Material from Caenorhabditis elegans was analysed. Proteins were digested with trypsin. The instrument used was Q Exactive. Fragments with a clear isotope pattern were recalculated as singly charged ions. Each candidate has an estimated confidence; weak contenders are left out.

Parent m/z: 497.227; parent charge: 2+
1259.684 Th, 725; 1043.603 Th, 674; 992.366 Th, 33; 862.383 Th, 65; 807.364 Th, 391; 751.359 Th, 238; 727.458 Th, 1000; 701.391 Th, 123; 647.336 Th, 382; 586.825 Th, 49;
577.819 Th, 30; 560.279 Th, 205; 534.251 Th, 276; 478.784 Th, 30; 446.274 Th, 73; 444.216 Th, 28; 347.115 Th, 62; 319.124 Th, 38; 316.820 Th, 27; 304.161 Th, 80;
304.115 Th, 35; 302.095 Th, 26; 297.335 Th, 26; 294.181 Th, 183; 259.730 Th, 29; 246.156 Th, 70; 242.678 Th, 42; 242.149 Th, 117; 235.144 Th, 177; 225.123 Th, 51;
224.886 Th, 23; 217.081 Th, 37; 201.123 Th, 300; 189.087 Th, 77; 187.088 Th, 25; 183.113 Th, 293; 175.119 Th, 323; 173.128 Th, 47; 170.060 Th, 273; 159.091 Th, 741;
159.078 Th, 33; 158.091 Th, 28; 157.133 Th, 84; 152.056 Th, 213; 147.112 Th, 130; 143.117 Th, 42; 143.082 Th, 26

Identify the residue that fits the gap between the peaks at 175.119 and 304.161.
The distance between the peaks is 129.042, which fits the residue mass of glutamate (E), 129.043.

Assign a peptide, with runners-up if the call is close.
#1 WC(cam)ITEER | 99%

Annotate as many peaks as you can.
m/z 159.091: imm W
m/z 807.364: y6
m/z 647.336: y5
m/z 175.119: y1
m/z 534.251: y4
m/z 304.161: y2
m/z 347.115: b2
m/z 319.124: a2
m/z 158.091: y1-17

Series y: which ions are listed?
y1, y2, y4, y5 and y6.

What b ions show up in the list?
b2.

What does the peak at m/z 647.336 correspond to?
That's y5 at m/z 647.336, in other words the last 5 residues (ITEER), charge 1+.